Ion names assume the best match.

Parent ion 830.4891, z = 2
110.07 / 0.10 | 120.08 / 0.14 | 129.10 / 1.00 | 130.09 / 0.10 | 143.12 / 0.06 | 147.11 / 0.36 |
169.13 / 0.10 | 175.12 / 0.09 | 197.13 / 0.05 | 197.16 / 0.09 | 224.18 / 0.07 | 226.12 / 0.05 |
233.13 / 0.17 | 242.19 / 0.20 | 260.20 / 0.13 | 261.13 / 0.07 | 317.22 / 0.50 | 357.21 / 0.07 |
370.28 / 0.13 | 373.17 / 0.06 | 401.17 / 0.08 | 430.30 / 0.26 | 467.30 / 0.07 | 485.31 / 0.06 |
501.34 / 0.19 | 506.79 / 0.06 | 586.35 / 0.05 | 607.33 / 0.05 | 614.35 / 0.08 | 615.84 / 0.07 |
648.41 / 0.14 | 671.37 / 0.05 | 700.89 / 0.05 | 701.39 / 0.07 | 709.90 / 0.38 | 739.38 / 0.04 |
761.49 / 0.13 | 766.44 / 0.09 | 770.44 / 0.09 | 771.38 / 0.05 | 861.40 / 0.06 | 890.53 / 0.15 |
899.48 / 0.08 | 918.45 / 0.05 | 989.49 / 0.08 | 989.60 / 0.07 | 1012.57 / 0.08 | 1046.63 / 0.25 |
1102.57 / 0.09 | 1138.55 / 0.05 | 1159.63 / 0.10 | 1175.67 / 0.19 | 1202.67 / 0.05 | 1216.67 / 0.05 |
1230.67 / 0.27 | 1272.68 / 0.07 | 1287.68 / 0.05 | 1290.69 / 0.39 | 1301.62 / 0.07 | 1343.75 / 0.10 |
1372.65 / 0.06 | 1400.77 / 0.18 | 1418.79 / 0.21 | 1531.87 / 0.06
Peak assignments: imm. F = 120.08 | y1-H2O = 129.10 | y1-NH3 = 130.09 | y1 = 147.11 | b2-H2O = 224.18 | b2 = 242.19 | y2 = 260.20 | y3 = 317.22 | internal-LKD = 357.21 | b3 = 370.28 | internal-KDE = 373.17 | internal-DEGV = 401.17 | y4 = 430.30 | b4-H2O = 467.30 | b4 = 485.31 | y5 = 501.34 | b9^2 = 506.79 | a5 = 586.35 | b5 = 614.35 | b11^2 = 615.84 | y6 = 648.41 | b6 = 671.37 | b13^2 = 700.89 | y13-NH3^2 = 701.39 | y13^2 = 709.90 | y7 = 761.49 | y14^2 = 766.44 | b7 = 770.44 | y8 = 890.53 | b8 = 899.48 | y9 = 989.60 | b9 = 1012.57 | y10 = 1046.63 | b10 = 1159.63 | y11 = 1175.67 | a11 = 1202.67 | b11 = 1230.67 | y12-H2O = 1272.68 | y12 = 1290.69 | b12 = 1343.75 | b13 = 1400.77 | y13 = 1418.79 | y14 = 1531.87
Candidate peptides: {"KLKDEGVELFAIGIK": "99%"}
PTMs: none
Calculated monoisotopic mass: 1658.9607 Da
Taxon: Homo sapiens
Neutral mass: 1658.964 Da

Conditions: The material is from Homo sapiens. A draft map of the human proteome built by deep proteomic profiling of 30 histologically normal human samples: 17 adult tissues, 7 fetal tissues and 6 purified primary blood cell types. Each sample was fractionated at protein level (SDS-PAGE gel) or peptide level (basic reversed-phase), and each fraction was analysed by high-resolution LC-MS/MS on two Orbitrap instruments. Conditions of this sample: clinical group: histologically normal; time: adult; material: testis; extract: SDS-PAGE gel protein fractionation; method: gel fractionation, LTQ Orbitrap Elite; fraction: 03. Proteins were digested with trypsin. Ions fragmented via HCD.